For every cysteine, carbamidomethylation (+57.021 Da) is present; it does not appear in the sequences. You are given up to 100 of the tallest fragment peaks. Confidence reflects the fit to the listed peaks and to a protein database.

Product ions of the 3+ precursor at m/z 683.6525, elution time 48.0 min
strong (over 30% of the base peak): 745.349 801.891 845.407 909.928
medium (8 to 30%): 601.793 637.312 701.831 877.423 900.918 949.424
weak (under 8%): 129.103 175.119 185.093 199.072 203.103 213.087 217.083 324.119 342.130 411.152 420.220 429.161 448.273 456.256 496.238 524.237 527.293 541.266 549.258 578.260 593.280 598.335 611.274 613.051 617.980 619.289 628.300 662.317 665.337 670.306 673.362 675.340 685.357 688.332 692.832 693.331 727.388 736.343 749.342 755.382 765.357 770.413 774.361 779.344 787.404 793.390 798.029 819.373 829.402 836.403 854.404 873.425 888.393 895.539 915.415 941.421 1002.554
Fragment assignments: 745.349 y14++, 845.407 y16++, 909.928 y17++, 801.891 y15++, 637.312 y12++, 701.831 y13++, 949.424 y9, 601.793 y11++, 900.918 y17-H2O++, 736.343 y14-H2O++, 836.403 y16-H2O++, 593.280 y11-NH3++, 429.161 b4-H2O, 628.300 y12-H2O++, 420.220 y4, 213.087 b2-H2O, 175.119 y1, 342.130 b3-H2O, 692.832 y13-H2O++, 199.072 internal-ES-H2O, 217.083 internal-ES, 185.093 internal-PS, 203.103 a2
Assignment: ETESLSEAPRPSSEEASSR
Match confidence: 99%
Other candidates: none found
Mods: none
Monoisotopic mass: 2047.9294 Da
Explained intensity: 74%
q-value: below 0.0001
Precursor neutral mass: 2047.936 Da

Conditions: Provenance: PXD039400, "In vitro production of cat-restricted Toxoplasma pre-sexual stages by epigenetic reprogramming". Species listed for the study: Homo sapiens and Toxoplasma gondii RH. Proteolysis: trypsin. The measurements were made on Q Exactive HF.